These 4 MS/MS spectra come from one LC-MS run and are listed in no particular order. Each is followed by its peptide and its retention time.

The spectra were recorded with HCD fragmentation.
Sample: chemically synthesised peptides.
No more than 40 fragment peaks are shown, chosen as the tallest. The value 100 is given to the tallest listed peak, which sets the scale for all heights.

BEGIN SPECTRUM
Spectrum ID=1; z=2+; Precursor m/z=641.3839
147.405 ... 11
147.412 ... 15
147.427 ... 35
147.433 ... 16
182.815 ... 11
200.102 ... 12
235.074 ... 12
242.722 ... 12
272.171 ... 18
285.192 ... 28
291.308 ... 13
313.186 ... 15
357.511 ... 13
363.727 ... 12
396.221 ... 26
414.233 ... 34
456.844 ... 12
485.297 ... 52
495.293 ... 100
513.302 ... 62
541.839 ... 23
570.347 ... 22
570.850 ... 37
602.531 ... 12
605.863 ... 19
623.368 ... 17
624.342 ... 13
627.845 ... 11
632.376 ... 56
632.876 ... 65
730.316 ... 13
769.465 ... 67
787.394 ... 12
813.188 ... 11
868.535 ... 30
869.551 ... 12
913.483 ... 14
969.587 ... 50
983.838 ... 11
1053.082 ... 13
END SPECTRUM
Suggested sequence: AAGLTVKPSGKPR
Assignment confidence: 0.99
Assigned peaks:
y2 272.171
y7 769.465
y8 868.535
y9 969.587
y9²⁺ 485.297
y10²⁺ 541.839
y11²⁺ 570.347
y12²⁺ 605.863
b3 200.102
b4 313.186
b5 414.233
b6 513.302
y6-NH3 624.342
b5-H2O 396.221
b6-H2O 495.293
a4 285.192
precursor-H2O²⁺ 632.376
precursor-NH3²⁺ 632.876
Retention time: 15.6 min

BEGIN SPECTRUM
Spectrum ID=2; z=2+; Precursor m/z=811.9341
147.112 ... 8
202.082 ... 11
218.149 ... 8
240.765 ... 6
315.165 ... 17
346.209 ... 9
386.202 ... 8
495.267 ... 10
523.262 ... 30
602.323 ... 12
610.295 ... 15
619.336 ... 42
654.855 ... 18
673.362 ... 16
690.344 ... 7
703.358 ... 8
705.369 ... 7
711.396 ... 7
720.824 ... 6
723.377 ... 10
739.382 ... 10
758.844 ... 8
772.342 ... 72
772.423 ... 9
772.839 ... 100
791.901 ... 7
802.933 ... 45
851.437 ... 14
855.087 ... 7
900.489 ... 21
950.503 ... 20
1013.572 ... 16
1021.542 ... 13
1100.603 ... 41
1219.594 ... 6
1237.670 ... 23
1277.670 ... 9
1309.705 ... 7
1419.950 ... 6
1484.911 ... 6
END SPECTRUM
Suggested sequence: SNLAHSLQVAQQQAK
Assignment confidence: 0.99
Assigned peaks:
y1 147.112
y2 218.149
y3 346.209
y5 602.323
y6 673.362
y7 772.423
y8 900.489
y9 1013.572
y10 1100.603
y11 1237.670
y11²⁺ 619.336
y12²⁺ 654.855
y13²⁺ 711.396
b2 202.082
b3 315.165
b4 386.202
b5 523.262
b6 610.295
b7 723.377
b8 851.437
b9 950.503
b10 1021.542
b12 1277.670
b13²⁺ 703.358
b7-H2O 705.369
a5 495.267
precursor-H2O²⁺ 802.933
Retention time: 27.6 min

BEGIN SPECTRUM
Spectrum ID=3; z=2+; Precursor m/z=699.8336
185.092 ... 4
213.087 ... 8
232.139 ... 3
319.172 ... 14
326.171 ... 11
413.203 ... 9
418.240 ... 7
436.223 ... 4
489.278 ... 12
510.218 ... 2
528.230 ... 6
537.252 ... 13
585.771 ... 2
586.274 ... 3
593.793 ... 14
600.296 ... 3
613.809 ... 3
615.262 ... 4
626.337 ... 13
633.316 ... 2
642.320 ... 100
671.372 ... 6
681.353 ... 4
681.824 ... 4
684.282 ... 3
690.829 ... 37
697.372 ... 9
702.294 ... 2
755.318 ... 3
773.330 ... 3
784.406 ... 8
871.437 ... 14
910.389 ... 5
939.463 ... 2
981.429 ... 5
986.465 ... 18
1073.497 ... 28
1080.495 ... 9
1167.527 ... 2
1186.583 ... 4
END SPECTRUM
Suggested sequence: DPLSDSSAHAVSGR
Assignment confidence: 0.99
Assigned peaks:
y2 232.139
y3 319.172
y4 418.240
y5 489.278
y6 626.337
y7 697.372
y8 784.406
y9 871.437
y9²⁺ 436.223
y10 986.465
y11 1073.497
y11²⁺ 537.252
y12 1186.583
y12²⁺ 593.793
y13²⁺ 642.320
b2 213.087
b3 326.171
b4 413.203
b5 528.230
b6 615.262
b7 702.294
b8 773.330
b9 910.389
b10 981.429
b11 1080.495
b12 1167.527
y13-H2O²⁺ 633.316
b5-H2O 510.218
b7-H2O 684.282
b8-H2O 755.318
a2 185.092
precursor-H2O²⁺ 690.829
Retention time: 22.3 min

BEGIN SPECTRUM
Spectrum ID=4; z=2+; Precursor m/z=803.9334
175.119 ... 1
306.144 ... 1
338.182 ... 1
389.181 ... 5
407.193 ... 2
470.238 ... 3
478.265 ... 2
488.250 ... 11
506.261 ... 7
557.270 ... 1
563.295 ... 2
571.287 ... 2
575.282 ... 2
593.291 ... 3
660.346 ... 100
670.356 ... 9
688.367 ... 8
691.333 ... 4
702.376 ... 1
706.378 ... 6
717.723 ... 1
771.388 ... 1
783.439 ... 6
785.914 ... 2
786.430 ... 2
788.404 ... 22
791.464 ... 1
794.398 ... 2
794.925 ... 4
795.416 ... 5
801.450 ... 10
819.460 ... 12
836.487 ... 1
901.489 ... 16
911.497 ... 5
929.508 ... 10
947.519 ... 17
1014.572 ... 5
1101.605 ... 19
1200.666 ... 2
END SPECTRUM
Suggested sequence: GFTTVSLLQPPQYR
Assignment confidence: 0.99
Assigned peaks:
y1 175.119
y2 338.182
y4 563.295
y5 660.346
y6 788.404
y7 901.489
y8 1014.572
y9 1101.605
y10 1200.666
b3 306.144
b4 407.193
b5 506.261
b6 593.291
b7 706.378
b8 819.460
b9 947.519
b4-H2O 389.181
b5-H2O 488.250
b6-H2O 575.282
b7-H2O 688.367
b8-H2O 801.450
b9-H2O 929.508
a5 478.265
a8 791.464
precursor-H2O²⁺ 794.925
precursor-NH3²⁺ 795.416
Retention time: 46.2 min